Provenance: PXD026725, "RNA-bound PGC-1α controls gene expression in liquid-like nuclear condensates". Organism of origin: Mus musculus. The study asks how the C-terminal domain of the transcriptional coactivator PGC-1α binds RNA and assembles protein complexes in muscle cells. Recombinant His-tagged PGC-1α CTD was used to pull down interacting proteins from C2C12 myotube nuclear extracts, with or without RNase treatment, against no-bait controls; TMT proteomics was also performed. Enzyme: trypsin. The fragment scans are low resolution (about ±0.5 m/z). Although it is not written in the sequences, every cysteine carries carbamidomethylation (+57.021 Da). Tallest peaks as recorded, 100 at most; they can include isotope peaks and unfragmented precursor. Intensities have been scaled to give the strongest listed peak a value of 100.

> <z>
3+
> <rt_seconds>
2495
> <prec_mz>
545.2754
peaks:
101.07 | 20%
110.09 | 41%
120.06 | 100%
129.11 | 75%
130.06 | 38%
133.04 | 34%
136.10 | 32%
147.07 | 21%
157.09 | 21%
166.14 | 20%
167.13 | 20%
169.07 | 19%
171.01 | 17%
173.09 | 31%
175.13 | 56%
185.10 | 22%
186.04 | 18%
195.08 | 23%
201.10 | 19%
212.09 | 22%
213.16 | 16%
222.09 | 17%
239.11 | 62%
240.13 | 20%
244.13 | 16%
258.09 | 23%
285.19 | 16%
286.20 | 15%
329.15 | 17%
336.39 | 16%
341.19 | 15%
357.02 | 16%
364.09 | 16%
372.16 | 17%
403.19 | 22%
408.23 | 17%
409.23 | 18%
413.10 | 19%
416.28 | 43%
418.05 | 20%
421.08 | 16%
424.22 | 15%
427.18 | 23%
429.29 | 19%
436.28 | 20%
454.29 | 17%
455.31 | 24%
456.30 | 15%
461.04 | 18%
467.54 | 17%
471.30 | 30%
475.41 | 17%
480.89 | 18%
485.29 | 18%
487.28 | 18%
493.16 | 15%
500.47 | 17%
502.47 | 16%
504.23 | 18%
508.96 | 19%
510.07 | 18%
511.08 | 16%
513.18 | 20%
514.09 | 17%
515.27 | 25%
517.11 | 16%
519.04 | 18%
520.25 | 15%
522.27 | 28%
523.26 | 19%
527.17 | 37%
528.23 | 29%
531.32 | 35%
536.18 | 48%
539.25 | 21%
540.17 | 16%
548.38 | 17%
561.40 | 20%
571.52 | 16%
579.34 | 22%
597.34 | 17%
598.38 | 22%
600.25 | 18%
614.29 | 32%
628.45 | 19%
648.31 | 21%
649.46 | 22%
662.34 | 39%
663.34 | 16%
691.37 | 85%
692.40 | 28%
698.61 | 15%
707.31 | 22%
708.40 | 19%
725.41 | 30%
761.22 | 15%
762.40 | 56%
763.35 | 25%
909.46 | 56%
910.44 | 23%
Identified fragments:
175.13 y1 +R
416.28 y3 +IK
531.32 y4 +D
691.37 y5 +C
762.40 y6 +A
909.46 y7 +F
455.31 y7²⁺
698.61 y12²⁺
239.11 b2 +TH
427.18 b4 +TS
597.34 b6 +LG
725.41 b7 +Q
157.09 y1-H2O
285.19 y2-H2O
409.23 b4-H2O
522.27 b5-H2O
579.34 b6-H2O
110.09 imm H
120.06 imm F
692.40 y5 13C
763.35 y6 13C
910.44 y7 13C
Putative peptide: THTSLGQFACDIKR (prob. 99%)
Modifications: only the fixed ones | Share of listed intensity explained: 33% | From protein: Pseudouridylate synthase PUS7L (Pus7l, Q8CE46) | Position in protein: 134-147 | Neutral mass: 1632.804 Da